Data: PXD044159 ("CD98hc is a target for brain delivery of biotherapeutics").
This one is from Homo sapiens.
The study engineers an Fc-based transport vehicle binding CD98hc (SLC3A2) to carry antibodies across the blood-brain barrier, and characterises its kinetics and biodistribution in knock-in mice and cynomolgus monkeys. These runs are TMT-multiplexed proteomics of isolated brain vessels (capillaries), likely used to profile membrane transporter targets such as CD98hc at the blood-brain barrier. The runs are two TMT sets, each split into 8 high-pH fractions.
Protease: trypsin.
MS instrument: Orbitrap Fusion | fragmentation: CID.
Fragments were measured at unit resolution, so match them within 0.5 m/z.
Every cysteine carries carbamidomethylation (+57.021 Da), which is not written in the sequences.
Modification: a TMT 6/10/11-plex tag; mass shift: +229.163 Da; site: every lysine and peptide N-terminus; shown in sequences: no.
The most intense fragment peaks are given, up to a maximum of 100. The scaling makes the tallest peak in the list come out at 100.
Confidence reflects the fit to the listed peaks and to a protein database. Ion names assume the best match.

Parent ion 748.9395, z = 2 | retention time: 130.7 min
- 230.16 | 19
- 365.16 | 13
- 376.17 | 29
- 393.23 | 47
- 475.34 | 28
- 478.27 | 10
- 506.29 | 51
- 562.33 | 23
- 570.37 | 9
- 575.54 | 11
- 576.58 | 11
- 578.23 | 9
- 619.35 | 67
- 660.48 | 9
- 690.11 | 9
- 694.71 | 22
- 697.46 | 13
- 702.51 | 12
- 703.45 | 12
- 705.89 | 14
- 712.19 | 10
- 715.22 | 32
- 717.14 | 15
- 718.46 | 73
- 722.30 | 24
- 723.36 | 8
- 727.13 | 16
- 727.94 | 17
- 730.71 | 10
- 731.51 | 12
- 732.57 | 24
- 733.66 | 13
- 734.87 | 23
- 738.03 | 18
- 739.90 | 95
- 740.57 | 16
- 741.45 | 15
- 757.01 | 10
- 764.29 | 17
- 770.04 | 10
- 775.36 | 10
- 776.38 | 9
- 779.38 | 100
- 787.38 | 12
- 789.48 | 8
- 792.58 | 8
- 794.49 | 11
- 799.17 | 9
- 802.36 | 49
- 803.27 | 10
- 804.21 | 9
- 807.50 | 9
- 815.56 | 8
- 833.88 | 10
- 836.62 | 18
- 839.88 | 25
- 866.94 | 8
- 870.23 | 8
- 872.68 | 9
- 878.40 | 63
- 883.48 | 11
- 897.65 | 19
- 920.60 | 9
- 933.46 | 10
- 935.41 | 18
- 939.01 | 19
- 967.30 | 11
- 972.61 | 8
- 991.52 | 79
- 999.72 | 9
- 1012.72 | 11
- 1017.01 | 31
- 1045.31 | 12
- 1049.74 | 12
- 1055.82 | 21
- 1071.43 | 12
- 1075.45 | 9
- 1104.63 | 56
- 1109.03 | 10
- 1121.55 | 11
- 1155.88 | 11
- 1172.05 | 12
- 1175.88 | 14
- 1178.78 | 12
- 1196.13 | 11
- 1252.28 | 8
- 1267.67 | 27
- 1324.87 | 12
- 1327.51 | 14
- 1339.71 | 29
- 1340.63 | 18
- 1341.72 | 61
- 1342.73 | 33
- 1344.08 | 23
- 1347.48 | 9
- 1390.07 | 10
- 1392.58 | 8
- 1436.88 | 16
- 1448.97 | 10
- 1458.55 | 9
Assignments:
365.16 → a1
376.17 → y1
393.23 → b1
478.27 → a2
506.29 → b2
562.33 → y2
619.35 → b3
718.46 → b4
722.30 → y3
723.36 → y3 M+1
739.90 → prec-H2O 2+
775.36 → b5
779.38 → y4
878.40 → y5
935.41 → b6
991.52 → y6
1104.63 → y7
1121.55 → b7
ID: YILVGCWK (very strong, 99%)
Modifications: only the fixed ones; Molecular formula: C66[13C]8H115N13[15N]2O15S; Precursor mass error: +1.2 ppm; Bonds covered: 7 of 7; Source protein: Brefeldin A-inhibited guanine nucleotide-exchange protein 3 (ARFGEF3, Q5TH69); Position in protein: 863-870; Organism: Homo sapiens; Neutral mass: 1495.864 Da; Order not shown by the fragments: none